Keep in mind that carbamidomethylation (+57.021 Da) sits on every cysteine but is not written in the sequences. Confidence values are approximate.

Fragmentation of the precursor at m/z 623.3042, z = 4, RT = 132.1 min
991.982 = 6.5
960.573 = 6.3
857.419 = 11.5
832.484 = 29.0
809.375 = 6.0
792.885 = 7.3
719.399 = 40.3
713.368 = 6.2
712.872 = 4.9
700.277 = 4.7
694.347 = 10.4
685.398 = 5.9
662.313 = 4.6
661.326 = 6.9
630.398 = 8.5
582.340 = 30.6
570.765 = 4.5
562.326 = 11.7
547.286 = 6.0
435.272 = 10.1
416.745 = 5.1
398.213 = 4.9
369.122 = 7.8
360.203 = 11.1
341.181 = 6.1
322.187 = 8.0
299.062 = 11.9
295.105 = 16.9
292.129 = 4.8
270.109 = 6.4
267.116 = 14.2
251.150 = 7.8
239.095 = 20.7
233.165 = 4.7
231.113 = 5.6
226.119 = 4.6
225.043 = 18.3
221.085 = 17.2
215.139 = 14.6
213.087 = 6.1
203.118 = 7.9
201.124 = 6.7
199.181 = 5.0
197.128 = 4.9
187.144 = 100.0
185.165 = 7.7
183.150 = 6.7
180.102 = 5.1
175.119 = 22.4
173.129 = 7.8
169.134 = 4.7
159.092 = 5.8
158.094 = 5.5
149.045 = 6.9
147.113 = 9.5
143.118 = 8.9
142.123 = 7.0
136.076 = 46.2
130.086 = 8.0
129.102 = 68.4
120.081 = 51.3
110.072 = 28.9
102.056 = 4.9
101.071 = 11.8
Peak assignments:
175.119 → y1
322.187 → y2
435.272 → y3
582.340 → y4
719.399 → y5
360.203 → y5^2
832.484 → y6
416.745 → y6^2
960.573 → y7
562.326 → y8^2
712.872 → y11^2
792.885 → y12^2
661.326 → y16^3
215.139 → b2
158.094 → y1-17
197.128 → b2-18
187.144 → a2
213.087 → int. PD
251.150 → int. LH
270.109 → int. GPD
341.181 → int. PDK
102.056 → Imm-E
110.072 → Imm-H
120.081 → Imm-F
136.076 → Imm-Y
713.368 → y11^2+i
Hits:
  TIM[Oxidation]FGPDKCGEDYKLHFIFR, probability 99%
Mods: oxidation on M3
Calculated mass: 2489.1872 Da
Matched intensity: 56%
Organism: Homo sapiens
Stretches of unproven order: T1-I2, M3-F4, G5-K8, G10-D12

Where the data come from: The sample is from Homo sapiens. Experimental condition: material: primary fibroblasts; treatment: interleukin 1-beta; extract: cytoplasmic fraction; method: Q Exactive, data-dependent, label-free. Fragmentation: HCD.